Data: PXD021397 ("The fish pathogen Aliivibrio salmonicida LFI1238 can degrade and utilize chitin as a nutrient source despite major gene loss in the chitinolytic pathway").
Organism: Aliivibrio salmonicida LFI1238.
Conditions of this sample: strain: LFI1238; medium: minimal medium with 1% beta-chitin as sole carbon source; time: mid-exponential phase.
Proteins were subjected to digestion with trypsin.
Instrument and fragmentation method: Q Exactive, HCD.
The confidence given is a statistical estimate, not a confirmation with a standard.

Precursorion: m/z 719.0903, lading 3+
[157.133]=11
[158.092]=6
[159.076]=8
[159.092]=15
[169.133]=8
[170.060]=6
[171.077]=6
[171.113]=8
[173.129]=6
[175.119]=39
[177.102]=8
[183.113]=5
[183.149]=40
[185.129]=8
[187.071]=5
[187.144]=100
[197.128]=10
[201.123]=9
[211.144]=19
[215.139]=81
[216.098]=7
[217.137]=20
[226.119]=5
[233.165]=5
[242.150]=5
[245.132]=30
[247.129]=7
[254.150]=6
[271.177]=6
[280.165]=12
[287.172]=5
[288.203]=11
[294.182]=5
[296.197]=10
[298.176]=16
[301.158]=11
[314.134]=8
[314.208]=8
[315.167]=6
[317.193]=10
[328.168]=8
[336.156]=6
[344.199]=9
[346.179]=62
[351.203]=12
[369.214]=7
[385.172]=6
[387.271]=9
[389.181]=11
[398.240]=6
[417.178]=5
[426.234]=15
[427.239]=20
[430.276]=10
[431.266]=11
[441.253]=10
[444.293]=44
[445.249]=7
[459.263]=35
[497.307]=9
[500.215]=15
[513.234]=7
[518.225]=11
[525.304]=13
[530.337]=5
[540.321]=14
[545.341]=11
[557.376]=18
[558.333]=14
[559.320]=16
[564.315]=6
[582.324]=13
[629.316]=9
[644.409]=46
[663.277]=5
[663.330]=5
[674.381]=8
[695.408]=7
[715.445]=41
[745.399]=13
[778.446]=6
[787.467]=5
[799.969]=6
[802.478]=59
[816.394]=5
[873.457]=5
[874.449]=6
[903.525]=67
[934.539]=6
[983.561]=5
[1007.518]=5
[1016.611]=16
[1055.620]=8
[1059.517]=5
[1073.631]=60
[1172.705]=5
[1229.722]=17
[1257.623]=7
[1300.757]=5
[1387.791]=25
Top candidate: TIMLVPISAGVGLTSASLGVLR, 99%
Precursor error: +2.1 ppm
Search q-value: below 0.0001
Residues the ladder does not order: T1-I2, P6-I7
Peak assignments: 158.092 is y1-NH3; 159.076 is internal SA; 171.113 is internal GL; 173.129 is internal IS-CO; 175.119 is y1; 183.113 is internal IS-H2O; 183.149 is internal PI-CO; 187.144 is a2; 197.128 is b2-H2O; 201.123 is internal IS; 211.144 is internal PI; 215.139 is b2; 216.098 is internal SAG; 217.137 is internal IM-CO; 245.132 is internal IM; 271.177 is y2-NH3; 280.165 is internal PIS-H2O; 288.203 is y2; 298.176 is internal PIS; 315.167 is internal SAGV; 328.168 is b3-H2O; 344.199 is internal MLV; 346.179 is b3; 369.214 is internal PISA; 387.271 is y3; 426.234 is internal PISAG; 431.266 is a4; 441.253 is b4-H2O; 444.293 is y4; 459.263 is b4; 525.304 is internal PISAGV; 530.337 is a5; 540.321 is b5-H2O; 557.376 is y5; 558.333 is b5; 644.409 is y6; 715.445 is y7; 802.478 is y8; 903.525 is y9; 983.561 is b10; 1016.611 is y10; 1055.620 is y11-H2O; 1073.631 is y11; 1172.705 is y12; 1229.722 is y13; 1300.757 is y14; 1387.791 is y15